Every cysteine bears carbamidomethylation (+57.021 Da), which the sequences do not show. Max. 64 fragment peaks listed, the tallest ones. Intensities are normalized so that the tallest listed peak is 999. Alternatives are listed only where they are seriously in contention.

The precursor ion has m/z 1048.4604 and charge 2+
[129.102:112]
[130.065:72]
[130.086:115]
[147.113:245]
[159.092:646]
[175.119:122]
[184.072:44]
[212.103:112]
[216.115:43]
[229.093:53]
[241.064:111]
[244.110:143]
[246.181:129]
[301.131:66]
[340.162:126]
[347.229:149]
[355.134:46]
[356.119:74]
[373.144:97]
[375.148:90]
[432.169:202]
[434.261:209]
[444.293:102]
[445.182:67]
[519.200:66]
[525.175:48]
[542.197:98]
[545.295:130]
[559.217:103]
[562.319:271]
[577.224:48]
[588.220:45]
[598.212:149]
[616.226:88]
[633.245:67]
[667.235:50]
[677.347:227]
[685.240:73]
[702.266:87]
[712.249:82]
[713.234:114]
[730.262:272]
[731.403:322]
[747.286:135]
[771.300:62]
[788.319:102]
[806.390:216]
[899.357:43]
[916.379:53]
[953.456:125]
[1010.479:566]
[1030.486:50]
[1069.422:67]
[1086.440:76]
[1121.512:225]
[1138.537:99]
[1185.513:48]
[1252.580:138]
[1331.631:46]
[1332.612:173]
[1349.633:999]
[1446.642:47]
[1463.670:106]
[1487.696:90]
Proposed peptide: MGWGSNNPNQGFEDQSTVK
Probability correct: 0.99
PTMs: none
Formula: C88H130N26O32S
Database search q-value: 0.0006
Taxon: Spodoptera frugiperda
Order not shown by the fragments: M1-W3
Interpreted peaks:
| m/z | ion |
|---|---|
| 129.102 | y1-18 |
| 130.086 | y1-17 |
| 147.113 | y1 |
| 159.092 | imm(W) |
| 212.103 | int. NP |
| 216.115 | int. GW-28 |
| 229.093 | int. NN |
| 244.110 | int. GW |
| 246.181 | y2 |
| 301.131 | int. GWG |
| 340.162 | int. PNQ |
| 347.229 | y3 |
| 373.144 | int. GSNN |
| 375.148 | b3 |
| 432.169 | b4 |
| 434.261 | y4 |
| 445.182 | int. WGSN |
| 519.200 | b5 |
| 545.295 | y5-17 |
| 562.319 | y5 |
| 633.245 | b6 |
| 677.347 | y6 |
| 730.262 | b7-17 |
| 747.286 | b7 |
| 806.390 | y7 |
| 953.456 | y8 |
| 1010.479 | y9 |
| 1069.422 | b10-17 |
| 1086.440 | b10 |
| 1121.512 | y10-17 |
| 1138.537 | y10 |
| 1252.580 | y11 |
| 1331.631 | y12-18 |
| 1332.612 | y12-17 |
| 1349.633 | y12 |
| 1446.642 | y13-17 |
| 1463.670 | y13 |

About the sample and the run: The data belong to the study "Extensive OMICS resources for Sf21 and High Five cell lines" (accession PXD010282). Organisms in this study: Spodoptera frugiperda and Trichoplusia ni. The proteins underwent trypsin digestion. Multiply charged fragments may be listed at their singly charged m/z, since the data were charge-deconvoluted.